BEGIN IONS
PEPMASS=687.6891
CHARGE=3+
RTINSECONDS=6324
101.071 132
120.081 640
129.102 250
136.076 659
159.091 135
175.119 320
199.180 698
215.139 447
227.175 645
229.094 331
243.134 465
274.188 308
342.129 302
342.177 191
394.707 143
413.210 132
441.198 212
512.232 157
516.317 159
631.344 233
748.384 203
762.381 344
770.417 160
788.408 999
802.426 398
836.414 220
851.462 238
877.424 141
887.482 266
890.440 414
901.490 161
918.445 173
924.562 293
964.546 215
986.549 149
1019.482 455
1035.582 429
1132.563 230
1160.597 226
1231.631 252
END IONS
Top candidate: ILYPDEVAC[Propionamide]VVPEVC[Carbamidomethyl]KR (prob. 90%)
Modifications: propionamide on C9 and carbamidomethylation on C15
Monoisotopic mass: 2060.0435 Da
Precursor mass error: +1.0 ppm
Bonds covered: 8 of 16
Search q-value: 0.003
Protein: Sodium/glucose cotransporter 2 (Slc5a2, Q923I7)
Order not shown by the fragments: P4-V7, P12-K16
Ions assigned: 788.408 y6, 199.180 a2, 136.076 Imm-Y, 227.175 b2, 175.119 y1, 342.129 int(PDE), 887.482 y7, 1231.631 y10, 1160.597 y9, 836.414 y14(2+), 441.198 int(PDEV), 512.232 int(PDEVA), 986.549 y8, 394.707 y6(2+)

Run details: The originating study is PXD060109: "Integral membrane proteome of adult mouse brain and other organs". The sample was sourced from Mus musculus. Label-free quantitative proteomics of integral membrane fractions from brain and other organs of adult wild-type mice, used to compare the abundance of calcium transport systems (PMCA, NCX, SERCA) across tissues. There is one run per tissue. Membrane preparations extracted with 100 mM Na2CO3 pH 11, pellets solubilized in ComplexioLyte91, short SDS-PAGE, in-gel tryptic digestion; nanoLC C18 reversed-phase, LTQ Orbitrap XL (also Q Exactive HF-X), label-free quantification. Experimental condition: genotype: wild type; material: kidney; extract: integral membrane fraction (carbonate-extracted); time: adult. Digestion: trypsin.